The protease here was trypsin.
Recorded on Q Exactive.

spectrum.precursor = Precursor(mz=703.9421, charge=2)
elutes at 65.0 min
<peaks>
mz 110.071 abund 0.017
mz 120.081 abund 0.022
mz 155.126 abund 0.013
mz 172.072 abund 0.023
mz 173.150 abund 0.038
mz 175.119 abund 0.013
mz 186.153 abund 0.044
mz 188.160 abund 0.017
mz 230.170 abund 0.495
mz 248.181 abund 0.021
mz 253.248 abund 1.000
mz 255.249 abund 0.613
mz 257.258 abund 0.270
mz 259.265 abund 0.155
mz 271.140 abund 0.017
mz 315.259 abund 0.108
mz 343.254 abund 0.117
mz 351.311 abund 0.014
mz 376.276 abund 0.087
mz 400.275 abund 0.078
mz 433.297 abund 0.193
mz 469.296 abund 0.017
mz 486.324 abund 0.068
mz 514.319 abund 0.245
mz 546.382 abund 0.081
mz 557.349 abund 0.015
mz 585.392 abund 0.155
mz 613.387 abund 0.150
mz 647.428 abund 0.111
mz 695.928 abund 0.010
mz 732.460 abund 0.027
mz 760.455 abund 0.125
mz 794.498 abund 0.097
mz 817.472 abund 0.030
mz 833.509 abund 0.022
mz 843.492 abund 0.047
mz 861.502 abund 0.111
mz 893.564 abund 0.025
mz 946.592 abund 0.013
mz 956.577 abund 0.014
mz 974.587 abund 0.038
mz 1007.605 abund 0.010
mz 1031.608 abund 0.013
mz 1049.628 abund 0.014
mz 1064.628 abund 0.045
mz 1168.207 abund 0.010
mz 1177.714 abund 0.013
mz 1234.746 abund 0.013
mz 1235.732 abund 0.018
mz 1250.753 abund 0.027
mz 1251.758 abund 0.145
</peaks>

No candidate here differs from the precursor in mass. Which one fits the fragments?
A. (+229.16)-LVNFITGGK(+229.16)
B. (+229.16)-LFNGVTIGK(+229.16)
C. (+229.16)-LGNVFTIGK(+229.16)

Answer: C
Matches (b and y ions) = 6 for A, 10 for B and 16 for C.

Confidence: 99%
Peak annotations: cleaved tag at 230.170 | b3 at 514.319 | y2 at 433.297 | a4 at 585.392 | b4 at 613.387 | b5 at 760.455 | b1 at 343.254 | y4 at 647.428 | b6 at 861.502 | a1 at 315.259 | y5 at 794.498 | y1 at 376.276 | y3 at 546.382 | b2 at 400.275 | a3 at 486.324 | b6-H2O at 843.492 | y8 at 1064.628 | b7 at 974.587 | a5 at 732.460 | y6 at 893.564 | imm F at 120.081 | a6 at 833.509 | int(GNV) at 271.140 | b7-H2O at 956.577 | b8 at 1031.608 | a7 at 946.592 | y7 at 1007.605